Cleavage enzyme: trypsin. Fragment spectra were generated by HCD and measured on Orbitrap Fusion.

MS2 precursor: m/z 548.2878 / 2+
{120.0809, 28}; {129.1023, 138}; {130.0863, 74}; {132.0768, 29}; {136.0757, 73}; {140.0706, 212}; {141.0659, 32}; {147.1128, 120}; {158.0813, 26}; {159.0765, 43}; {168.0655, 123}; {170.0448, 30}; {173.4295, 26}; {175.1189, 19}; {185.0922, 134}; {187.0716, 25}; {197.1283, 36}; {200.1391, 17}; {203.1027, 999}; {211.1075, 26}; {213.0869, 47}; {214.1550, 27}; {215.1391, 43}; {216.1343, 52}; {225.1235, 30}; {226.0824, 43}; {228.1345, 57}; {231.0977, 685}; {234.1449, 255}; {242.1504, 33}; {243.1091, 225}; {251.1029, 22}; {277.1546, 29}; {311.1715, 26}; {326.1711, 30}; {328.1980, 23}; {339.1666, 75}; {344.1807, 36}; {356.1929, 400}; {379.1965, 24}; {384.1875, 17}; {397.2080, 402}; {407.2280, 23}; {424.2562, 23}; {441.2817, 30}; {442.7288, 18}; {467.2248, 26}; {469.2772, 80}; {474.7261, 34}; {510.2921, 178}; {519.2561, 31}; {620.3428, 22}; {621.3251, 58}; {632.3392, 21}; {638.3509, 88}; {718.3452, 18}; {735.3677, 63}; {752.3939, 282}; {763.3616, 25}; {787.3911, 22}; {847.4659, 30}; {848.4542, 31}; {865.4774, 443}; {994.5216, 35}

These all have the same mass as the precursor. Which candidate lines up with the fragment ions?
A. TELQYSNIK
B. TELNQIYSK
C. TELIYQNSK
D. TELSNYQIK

The peptide is TELNQIYSK (B). Compare the matched b and y ions: 6 for A, 10 for B, 7 for C and 6 for D.

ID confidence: 99%
Assigned peaks:
m/z 147.11: y1
m/z 234.14: y2
m/z 397.21: y3
m/z 510.29: y4
m/z 638.35: y5
m/z 752.39: y6
m/z 865.48: y7
m/z 994.52: y8
m/z 231.10: b2
m/z 344.18: b3
m/z 129.10: y1-H2O
m/z 130.09: y1-NH3
m/z 216.13: y2-H2O
m/z 379.20: y3-H2O
m/z 620.34: y5-H2O
m/z 621.33: y5-NH3
m/z 735.37: y6-NH3
m/z 847.47: y7-H2O
m/z 848.45: y7-NH3
m/z 213.09: b2-H2O
m/z 326.17: b3-H2O
m/z 203.10: a2
m/z 200.14: internal LN-CO
m/z 214.16: internal QI-CO
m/z 228.13: internal LN
m/z 242.15: internal QI
m/z 243.11: internal NQ
m/z 251.10: internal YS
m/z 277.15: internal IY
m/z 356.19: internal LNQ
m/z 469.28: internal LNQI
m/z 519.26: internal NQIY
m/z 136.08: immonium Y